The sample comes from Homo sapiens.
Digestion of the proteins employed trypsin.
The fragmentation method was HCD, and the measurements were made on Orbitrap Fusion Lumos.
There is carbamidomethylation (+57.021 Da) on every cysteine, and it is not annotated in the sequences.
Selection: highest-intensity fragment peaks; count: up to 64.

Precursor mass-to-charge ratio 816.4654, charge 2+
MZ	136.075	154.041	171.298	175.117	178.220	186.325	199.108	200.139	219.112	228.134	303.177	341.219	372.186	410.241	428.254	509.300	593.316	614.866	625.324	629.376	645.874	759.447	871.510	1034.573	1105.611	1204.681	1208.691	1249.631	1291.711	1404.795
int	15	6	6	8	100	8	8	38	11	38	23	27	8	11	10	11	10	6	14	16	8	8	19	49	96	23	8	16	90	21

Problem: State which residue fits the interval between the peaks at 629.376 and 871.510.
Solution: The observed gap, 242.134, agrees with the residue mass of lysine (K) with a diglycine remnant of ubiquitin, 242.138.

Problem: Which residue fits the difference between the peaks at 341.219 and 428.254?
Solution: Subtraction gives 87.035, which matches the residue mass of serine (S) (87.032).

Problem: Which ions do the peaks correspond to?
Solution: 175.117 (y1 +R) | 303.177 (y3 +GA) | 629.376 (y6 +NVI) | 871.510 (y7 +K[GG]) | 1034.573 (y8 +Y) | 1105.611 (y9 +A) | 1204.681 (y10 +V) | 1291.711 (y11 +S) | 1404.795 (y12 +L) | 759.447 (y13^2 +L) | 228.134 (b2 +NL) | 341.219 (b3 +L) | 428.254 (b4 +S) | 410.241 (b4-18) | 200.139 (a2) | 136.075 (imm Y)

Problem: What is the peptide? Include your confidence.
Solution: NLLSVAYK[GG]NVIGAR
Chance of being right: 0.99
Not ruled out: nothing close

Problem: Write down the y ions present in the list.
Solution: y1, y3, y6, y7, y8, y9, y10, y11, y12 and y13.

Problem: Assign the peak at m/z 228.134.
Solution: Ion b2 is the peak at m/z 228.134: the first 2 residues (NL), charge 1+.

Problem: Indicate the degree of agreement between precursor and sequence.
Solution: Expected m/z 816.4650; deviation +0.5 ppm.